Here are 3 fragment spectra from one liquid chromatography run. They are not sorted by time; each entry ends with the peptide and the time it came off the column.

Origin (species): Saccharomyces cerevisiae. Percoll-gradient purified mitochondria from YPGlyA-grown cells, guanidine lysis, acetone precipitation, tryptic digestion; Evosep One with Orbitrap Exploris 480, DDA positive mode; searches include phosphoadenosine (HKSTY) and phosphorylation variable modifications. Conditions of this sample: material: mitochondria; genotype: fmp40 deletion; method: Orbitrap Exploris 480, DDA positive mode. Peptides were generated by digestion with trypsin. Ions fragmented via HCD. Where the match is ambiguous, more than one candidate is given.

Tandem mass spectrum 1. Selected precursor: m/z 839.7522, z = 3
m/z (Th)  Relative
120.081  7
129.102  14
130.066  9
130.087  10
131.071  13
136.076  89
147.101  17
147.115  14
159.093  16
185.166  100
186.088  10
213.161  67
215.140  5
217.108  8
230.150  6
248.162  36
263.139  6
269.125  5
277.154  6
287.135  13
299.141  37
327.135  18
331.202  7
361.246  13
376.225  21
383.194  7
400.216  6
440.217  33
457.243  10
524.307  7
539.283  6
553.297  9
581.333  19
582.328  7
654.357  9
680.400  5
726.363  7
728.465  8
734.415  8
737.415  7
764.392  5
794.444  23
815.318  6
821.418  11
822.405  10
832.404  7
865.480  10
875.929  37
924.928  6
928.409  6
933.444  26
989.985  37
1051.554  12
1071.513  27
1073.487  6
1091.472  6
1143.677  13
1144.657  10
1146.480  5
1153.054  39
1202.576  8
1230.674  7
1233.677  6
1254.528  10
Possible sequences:
1. IVYYLDSPDREDWAGGVGYITK | 99%
Annotated peaks:
185.166	a2
136.076	immonium Y
213.161	b2
1153.054	y20²⁺
989.985	y18²⁺
875.929	y16²⁺
299.141	internal-YY-CO
248.162	y2
440.217	internal-YYL
1071.513	y19²⁺
933.444	y17²⁺
794.444	y8
376.225	b3
581.333	y5
327.135	internal-YY
159.093	immonium W
129.102	y1-H2O
147.115	y1
361.246	y3
1051.554	y10
186.088	internal-AGG
865.480	y9
130.087	y1-NH3
1202.576	y21²⁺
524.307	y4
737.415	y7
726.363	y13²⁺
832.404	y15²⁺
230.150	y2-H2O
924.928	y17-NH3²⁺
277.154	internal-YL
263.139	internal-VY
539.283	b4
680.400	y6
215.140	internal-IT
Retention time: 60.4 min

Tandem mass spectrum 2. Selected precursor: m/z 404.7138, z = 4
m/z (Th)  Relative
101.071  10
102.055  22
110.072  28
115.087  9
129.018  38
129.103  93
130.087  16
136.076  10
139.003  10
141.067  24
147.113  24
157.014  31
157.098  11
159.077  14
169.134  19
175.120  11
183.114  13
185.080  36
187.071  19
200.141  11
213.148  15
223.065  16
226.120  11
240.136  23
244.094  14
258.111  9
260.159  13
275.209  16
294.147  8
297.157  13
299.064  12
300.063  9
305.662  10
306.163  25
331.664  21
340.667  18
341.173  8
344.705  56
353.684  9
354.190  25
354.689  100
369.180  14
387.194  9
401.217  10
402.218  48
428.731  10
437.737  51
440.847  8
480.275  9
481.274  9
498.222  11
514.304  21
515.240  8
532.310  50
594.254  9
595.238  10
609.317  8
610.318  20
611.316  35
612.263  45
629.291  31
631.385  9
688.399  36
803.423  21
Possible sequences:
1. KEEQNIADGVEQKK | 99%
Annotated peaks:
129.103	y1-H2O
344.705	y6²⁺
437.737	y8²⁺
532.310	y4
402.218	y7²⁺
612.263	b5-NH3
688.399	y6
629.291	b5
147.113	y1
240.136	b2-H2O
102.055	immonium E
514.304	y4-H2O
803.423	y7
275.209	y2
130.087	y1-NH3
369.180	b3-H2O
244.094	internal-ADG
498.222	b4-NH3
428.731	y8-H2O²⁺
101.071	immonium Q
631.385	y5
387.194	b3
515.240	b4
Retention time: 7.1 min

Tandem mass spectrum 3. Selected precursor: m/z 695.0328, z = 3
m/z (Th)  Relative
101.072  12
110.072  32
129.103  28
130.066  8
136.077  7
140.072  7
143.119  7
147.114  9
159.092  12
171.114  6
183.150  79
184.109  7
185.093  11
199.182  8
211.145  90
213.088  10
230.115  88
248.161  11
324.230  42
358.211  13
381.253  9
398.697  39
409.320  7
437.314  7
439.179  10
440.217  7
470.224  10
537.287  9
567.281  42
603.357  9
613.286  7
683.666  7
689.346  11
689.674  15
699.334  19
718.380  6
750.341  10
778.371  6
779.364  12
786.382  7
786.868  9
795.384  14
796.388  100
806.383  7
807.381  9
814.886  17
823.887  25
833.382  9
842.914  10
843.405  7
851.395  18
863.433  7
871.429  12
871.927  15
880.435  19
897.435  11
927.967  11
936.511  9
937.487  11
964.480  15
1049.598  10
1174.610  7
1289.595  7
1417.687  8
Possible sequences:
1. IPLLGPTLEDHTPPEDKPN | 99%
Annotated peaks:
796.388	y7
211.145	b2
230.115	y2
183.150	a2
567.281	internal-PPEDK
324.230	b3
398.697	y7²⁺
110.072	immonium H
823.887	y15²⁺
880.435	y16²⁺
699.334	y6
814.886	y15-H2O²⁺
871.927	y16-NH3²⁺
795.384	y14²⁺
358.211	y3
871.429	y16-H2O²⁺
779.364	y7-NH3
927.967	y17-H2O²⁺
897.435	y8
213.088	y2-NH3
1049.598	b10
470.224	internal-PEDK
381.253	internal-PLLG
786.868	y14-NH3²⁺
786.382	y14-H2O²⁺
440.217	y8-H2O²⁺
437.314	b4
143.119	internal-LG-CO
409.320	a4
171.114	internal-LG
778.371	y7-H2O
Retention time: 48.2 min